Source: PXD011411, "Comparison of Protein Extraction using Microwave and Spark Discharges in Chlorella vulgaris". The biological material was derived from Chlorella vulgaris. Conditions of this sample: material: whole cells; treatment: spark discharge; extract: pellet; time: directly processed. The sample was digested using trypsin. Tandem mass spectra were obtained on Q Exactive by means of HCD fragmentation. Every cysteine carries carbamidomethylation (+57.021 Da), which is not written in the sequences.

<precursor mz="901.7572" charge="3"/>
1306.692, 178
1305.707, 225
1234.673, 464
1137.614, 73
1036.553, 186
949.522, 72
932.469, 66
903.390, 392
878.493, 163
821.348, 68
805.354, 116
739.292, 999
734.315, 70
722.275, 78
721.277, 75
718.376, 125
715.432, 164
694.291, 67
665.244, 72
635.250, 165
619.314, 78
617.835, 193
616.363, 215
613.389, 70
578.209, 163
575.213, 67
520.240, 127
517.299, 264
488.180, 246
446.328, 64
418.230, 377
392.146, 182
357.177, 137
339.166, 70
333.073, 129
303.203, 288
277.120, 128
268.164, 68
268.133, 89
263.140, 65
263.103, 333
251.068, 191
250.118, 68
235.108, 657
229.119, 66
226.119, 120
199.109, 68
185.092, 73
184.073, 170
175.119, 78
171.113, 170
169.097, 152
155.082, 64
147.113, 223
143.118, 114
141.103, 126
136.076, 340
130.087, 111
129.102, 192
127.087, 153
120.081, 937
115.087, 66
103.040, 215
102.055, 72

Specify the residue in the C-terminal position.
Lysine, symbol K.

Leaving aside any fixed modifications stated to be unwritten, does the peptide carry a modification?
The answer is yes: oxidation on M9 and deamidation on N22.

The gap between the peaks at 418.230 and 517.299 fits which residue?
That is a gap of 99.069, so it matches valine (V) (residue mass 99.068).

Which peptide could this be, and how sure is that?
DFEDASPNM(+15.99)EFVAPTSAYVVVN(+0.98)GVK
Certainty: strong

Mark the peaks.
102.055 -> E immonium | 120.081 -> F immonium | 129.102 -> y(1)-H2O | 130.087 -> y(1)-NH3 | 136.076 -> Y immonium | 141.103 -> int(AP-CO) | 143.118 -> int(VA-CO) | 147.113 -> y(1) | 169.097 -> int(AP) | 171.113 -> int(VA) | 185.092 -> int(SP) | 199.109 -> int(PT) | 235.108 -> a(2) | 263.103 -> b(2) | 263.140 -> int(YV) | 268.164 -> int(VAP) | 277.120 -> int(FE) | 303.203 -> y(3) | 357.177 -> int(APTS) | 392.146 -> b(3) | 418.230 -> y(4) | 488.180 -> int(PNM(+15.99)E) | 517.299 -> y(5) | 520.240 -> int(PTSAY) | 578.209 -> b(5) | 616.363 -> y(6) | 617.835 -> y(12)++ | 635.250 -> int(PNM(+15.99)EF) | 665.244 -> b(6) | 715.432 -> y(7) | 734.315 -> int(PNM(+15.99)EFV) | 878.493 -> y(8) | 949.522 -> y(9) | 1036.553 -> y(10) | 1137.614 -> y(11) | 1234.673 -> y(12) | 1305.707 -> y(13)

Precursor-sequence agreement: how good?
The theoretical m/z is 901.7547, which gives an error of +2.8 ppm.

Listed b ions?
b2, b3, b5 and b6.